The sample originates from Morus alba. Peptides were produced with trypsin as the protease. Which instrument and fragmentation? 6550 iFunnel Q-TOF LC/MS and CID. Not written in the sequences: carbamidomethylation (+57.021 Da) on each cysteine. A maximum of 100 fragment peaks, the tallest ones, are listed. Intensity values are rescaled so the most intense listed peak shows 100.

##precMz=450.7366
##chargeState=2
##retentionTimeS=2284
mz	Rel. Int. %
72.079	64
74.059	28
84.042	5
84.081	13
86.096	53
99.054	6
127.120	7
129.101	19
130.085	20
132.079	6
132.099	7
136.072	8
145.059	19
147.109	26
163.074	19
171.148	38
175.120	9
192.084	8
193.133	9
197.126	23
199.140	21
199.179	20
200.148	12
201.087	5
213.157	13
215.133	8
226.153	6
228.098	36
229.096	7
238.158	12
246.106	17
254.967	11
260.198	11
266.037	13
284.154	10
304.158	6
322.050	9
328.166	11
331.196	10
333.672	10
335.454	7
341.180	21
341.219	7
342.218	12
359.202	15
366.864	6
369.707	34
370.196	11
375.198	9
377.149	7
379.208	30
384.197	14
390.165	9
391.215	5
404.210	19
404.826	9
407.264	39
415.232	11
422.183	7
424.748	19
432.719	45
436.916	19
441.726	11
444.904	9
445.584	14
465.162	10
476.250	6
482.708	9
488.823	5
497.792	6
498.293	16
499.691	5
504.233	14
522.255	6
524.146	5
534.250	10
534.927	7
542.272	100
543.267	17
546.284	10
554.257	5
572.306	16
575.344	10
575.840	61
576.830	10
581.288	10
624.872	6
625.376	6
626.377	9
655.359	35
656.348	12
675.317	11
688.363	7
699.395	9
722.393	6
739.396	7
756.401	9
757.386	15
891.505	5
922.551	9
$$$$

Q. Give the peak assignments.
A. 175.12 -> y1 +R; 379.21 -> y3 +GF; 542.27 -> y4 +Y; 655.36 -> y5 +L; 756.40 -> y6 +T; 145.06 -> b2 +GS; 246.11 -> b3 +T; 522.26 -> b5 +LY; 369.71 -> y6-H2O++; 370.20 -> y6-NH3++; 228.10 -> b3-H2O; 341.18 -> b4-H2O; 441.73 -> precursor-H2O++; 74.06 -> imm T; 86.10 -> imm L/I

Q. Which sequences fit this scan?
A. {"GSTLYGFR": "fairly high"}

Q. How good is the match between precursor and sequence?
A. Theoretical m/z 450.7323; mass error +9.5 ppm.

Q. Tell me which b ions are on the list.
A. b2, b3 and b5.